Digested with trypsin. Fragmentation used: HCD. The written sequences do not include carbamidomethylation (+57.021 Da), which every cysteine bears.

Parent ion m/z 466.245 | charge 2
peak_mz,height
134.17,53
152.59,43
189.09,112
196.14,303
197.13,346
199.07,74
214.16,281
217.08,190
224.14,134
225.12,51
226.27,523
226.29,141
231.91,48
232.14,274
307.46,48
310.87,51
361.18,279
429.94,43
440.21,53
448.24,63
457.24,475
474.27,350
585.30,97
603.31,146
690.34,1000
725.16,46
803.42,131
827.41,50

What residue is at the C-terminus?
It is arginine (R).

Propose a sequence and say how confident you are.
#1 QLSELEGR 0.99

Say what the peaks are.
y2 at 232.14, y3 at 361.18, y4 at 474.27, y5 at 603.31, y6 at 690.34, y7 at 803.42, y5-H2O at 585.30, b2-H2O at 224.14, b2-NH3 at 225.12, b4-H2O at 440.21, a2 at 214.16, precursor-H2O++ at 457.24, int. SE-CO at 189.09, int. SE-H2O at 199.07, int. SE at 217.08

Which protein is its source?
CobW C-terminal domain-containing protein (CHLRE_16g692901v5, A0A2K3CSE2, Chlamydomonas reinhardtii), residues 258 to 265.

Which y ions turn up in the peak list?
y2, y3, y4, y5, y6 and y7.

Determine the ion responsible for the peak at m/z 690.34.
What appears at m/z 690.34 is y6, namely the last 6 residues (SELEGR), charge 1+.